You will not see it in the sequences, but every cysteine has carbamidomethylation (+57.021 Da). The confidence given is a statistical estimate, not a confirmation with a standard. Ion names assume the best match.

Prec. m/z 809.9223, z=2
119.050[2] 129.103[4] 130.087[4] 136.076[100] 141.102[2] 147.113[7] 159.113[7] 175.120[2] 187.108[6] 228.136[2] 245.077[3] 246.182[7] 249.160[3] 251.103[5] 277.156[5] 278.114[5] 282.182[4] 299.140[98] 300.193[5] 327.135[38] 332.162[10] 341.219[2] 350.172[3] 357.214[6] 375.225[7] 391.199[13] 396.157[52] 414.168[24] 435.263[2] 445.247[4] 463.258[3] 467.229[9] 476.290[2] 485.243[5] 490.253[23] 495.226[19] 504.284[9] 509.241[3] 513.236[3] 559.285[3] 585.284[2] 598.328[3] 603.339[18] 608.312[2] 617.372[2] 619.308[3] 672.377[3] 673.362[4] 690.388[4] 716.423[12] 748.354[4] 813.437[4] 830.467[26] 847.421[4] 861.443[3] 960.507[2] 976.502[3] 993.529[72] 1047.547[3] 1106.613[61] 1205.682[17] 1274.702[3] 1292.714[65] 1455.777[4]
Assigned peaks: imm Y at 136.076; a2 at 299.140; y8 at 993.529; y11 at 1292.714; y9 at 1106.613; b3-18 at 396.157; b2 at 327.135; y7 at 830.467; b3 at 414.168; y4 at 490.253; b4-18 at 495.226; y5 at 603.339; y10 at 1205.682; int. IYN at 391.199; y6 at 716.423; int. YSV-18 at 332.162; int. IYNL at 504.284; int. SV-28 at 159.113; y2 at 246.182; y3 at 375.225; y1 at 147.113; int. SV at 187.108; y3-18 at 357.214; int. SVI at 300.193; int. IY at 277.156; int. YS at 251.103; a4 at 485.243; int. YN at 278.114; y12 at 1455.777; y1-17 at 130.087; y1-18 at 129.103; int. SVI-18 at 282.182; y7-17 at 813.437; b4 at 513.236; int. YSV at 350.172; int. IY-28 at 249.160; int. YSVI at 463.258; y11-18 at 1274.702; int. DE at 245.077; y8-17 at 976.502; int. NLI at 341.219; int. NL at 228.136; b5-18 at 608.312
Best candidate: YYSVIYNLIDEVK - almost certain, 99%
Precursor mass error: +0.6 ppm | Matched intensity: 92% | Bonds covered: 12 of 12 | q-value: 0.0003 | Order not shown by the fragments: none

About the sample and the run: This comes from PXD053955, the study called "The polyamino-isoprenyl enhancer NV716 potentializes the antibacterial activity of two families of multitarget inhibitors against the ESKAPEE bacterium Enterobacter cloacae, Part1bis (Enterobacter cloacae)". organism=Enterobacter cloacae. Sample details: strain: ATCC 23355; material: cell lysate; extract: streptavidin enrichment of click-labelled proteins. Digestion of the proteins employed trypsin. Mass spectrometer used: Q Exactive Plus. Fragment m/z values are singly charged equivalents where a charge could be assigned, and as recorded otherwise.